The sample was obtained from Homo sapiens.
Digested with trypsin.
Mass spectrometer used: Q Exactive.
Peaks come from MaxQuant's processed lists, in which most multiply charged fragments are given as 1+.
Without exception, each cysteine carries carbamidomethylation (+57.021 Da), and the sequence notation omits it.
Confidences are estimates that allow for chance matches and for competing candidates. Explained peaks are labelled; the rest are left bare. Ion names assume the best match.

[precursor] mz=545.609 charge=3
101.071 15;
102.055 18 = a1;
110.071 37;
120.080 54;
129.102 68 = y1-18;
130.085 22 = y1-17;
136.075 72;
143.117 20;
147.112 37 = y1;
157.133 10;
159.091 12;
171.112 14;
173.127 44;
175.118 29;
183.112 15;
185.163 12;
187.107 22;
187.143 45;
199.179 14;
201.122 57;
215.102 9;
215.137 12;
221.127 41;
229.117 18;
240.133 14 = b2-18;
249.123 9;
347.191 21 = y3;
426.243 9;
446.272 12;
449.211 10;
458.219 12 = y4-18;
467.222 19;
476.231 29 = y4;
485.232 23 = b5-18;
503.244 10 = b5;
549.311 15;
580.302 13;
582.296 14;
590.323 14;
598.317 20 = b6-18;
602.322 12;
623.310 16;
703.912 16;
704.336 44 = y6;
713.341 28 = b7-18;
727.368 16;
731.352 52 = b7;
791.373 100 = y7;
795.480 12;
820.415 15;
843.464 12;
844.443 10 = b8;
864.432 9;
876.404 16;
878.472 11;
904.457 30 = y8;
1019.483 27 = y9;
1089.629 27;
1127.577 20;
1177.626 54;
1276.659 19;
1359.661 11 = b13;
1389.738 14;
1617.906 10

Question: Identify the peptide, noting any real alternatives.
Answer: EKGSTLDLSDLEAEK
Chance of being right: 0.99
Other contenders: none

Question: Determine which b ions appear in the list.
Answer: b5, b7, b8 and b13.